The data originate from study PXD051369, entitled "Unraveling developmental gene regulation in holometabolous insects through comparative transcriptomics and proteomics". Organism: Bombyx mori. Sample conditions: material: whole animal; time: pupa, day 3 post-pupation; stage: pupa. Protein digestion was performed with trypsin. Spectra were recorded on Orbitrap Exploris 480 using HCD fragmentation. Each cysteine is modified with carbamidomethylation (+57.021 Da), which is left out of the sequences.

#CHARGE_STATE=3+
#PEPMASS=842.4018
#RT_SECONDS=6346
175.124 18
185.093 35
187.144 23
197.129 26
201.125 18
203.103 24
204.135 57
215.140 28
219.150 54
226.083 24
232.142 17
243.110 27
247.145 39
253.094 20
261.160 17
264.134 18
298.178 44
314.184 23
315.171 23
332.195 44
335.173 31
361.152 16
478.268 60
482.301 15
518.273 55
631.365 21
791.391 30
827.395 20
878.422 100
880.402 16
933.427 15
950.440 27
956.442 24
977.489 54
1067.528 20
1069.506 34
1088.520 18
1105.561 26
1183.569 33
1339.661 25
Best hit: TTLFNMGNAVENQQVSCLWQGK
Estimated probability: 90%
Molecular formula: C108H169N31O35S2
Calculated monoisotopic mass: 2524.1839 Da
Mass error: -0.1 ppm
Share of listed intensity explained: 59%
Protein: Actin-interacting protein 1 (A0A8R2AI39)
Protein positions: 268-289
Protein's organism: Bombyx mori
Neutral mass: 2524.184 Da
What each peak is: 185.093 -> b2-H2O, 187.144 -> internal TL-CO, 197.129 -> internal TL-H2O, 203.103 -> b2, 204.135 -> y2, 215.140 -> internal TL, 243.110 -> internal NQ, 261.160 -> internal LF, 298.178 -> b3-H2O, 314.184 -> y3-H2O, 315.171 -> y3-NH3, 332.195 -> y3, 518.273 -> y4, 631.365 -> y5, 791.391 -> y6, 878.422 -> y7, 933.427 -> b9-NH3, 950.440 -> b9, 977.489 -> y8, 1088.520 -> y9-NH3, 1105.561 -> y9